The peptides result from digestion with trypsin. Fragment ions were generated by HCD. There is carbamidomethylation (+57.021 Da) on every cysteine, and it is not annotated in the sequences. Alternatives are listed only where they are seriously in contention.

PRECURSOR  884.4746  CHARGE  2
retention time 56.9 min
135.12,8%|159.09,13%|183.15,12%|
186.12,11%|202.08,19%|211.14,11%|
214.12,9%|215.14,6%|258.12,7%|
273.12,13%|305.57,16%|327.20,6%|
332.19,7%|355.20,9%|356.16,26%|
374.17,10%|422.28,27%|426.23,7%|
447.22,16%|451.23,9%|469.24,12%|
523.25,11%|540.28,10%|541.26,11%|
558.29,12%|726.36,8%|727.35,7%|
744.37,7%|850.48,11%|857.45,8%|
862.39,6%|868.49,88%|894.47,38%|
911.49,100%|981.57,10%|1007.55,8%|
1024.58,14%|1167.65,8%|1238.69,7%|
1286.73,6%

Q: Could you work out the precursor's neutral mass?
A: Computed: 1766.935 Da. Method: (m/z − 1.00728) × 2.

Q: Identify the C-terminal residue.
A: K, lysine.

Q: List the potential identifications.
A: NSATLAWLPPLR[Deamidated]DGGAK (prob. 0.90)

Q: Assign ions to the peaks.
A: y_4 332.19; y_5 447.22; y_9 911.49; y_10 1024.58; b_2 202.08; b_3 273.12; b_4 374.17; b_6 558.29; b_7 744.37; b_8 857.45; y_9-NH3 894.47; y_10-NH3 1007.55; b_4-H2O 356.16; b_5-H2O 469.24; b_6-H2O 540.28; b_6-NH3 541.26; b_7-H2O 726.36; b_7-NH3 727.35; LP-CO internal 183.15; LP internal 211.14; TL internal 215.14; AW internal 258.12; imm W 159.09

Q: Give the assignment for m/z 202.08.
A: The identity of the m/z 202.08 peak is b_2: the first 2 residues (NS), charge 1+.